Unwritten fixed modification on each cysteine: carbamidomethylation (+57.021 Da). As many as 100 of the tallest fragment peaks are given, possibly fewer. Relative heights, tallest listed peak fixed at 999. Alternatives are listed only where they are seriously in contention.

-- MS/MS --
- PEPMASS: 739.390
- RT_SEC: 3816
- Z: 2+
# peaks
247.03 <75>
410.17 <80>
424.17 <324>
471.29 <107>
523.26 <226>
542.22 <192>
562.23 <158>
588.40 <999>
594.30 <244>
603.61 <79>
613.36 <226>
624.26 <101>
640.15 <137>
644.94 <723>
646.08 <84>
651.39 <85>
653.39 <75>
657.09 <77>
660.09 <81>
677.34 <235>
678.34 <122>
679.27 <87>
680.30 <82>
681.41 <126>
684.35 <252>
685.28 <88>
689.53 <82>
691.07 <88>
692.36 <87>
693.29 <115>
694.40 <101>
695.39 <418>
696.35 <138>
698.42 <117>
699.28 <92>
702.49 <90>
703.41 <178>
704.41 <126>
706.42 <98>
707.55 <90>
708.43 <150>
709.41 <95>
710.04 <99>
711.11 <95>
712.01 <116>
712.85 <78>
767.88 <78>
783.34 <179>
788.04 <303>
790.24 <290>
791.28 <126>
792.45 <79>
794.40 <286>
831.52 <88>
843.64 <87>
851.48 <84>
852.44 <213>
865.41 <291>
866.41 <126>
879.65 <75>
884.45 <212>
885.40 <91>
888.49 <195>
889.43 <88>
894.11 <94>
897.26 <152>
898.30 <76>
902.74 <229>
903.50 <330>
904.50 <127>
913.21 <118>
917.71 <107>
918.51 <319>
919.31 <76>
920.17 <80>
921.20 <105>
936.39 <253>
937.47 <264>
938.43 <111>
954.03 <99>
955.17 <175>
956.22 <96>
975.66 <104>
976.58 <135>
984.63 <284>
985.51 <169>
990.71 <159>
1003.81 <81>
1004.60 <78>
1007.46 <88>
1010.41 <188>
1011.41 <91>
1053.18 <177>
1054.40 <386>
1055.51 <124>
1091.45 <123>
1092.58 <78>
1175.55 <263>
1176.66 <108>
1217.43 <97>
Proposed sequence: (+42.01)-M(+15.99)LPAAAAVTAVYNK
Reliability: 0.99
Not ruled out: -
Modifications: acetylation on the N-terminus and oxidation on M1
Molecular formula: C66H108N16O20S
Theoretical neutral mass: 1476.7647 Da
Explained intensity: 43%
Backbone bonds with an ion: 10 of 13
Species: Trypanosoma cruzi
Fragment assignments: y3 at 424.17, b4 at 471.29, y4 at 523.26, b5 at 542.22, y12^2+ at 588.40, y5 at 594.30, b6 at 613.36, y13^2+ at 644.94, y6-H2O at 677.34, b7 at 684.35, b7 isotope at 685.28, y6 at 695.39, y6 isotope at 696.35, b8 at 783.34, y7 at 794.40, y8 at 865.41, b9 at 884.45, b9 isotope at 885.40, y9 at 936.39, b10-H2O at 937.47, b10-H2O isotope at 938.43, y10 at 1007.46, b11 at 1054.40, b11 isotope at 1055.51, y12 at 1175.55, y12 isotope at 1176.66

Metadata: The sample originates from Trypanosoma cruzi Dm28c. Recorded for this sample: strain: Dm28c; treatment: pull-down bait TcSub2. Protein cleavage by trypsin. The spectra were recorded on LTQ Orbitrap XL ETD. Low-resolution MS/MS; allow 0.5 m/z on fragment masses.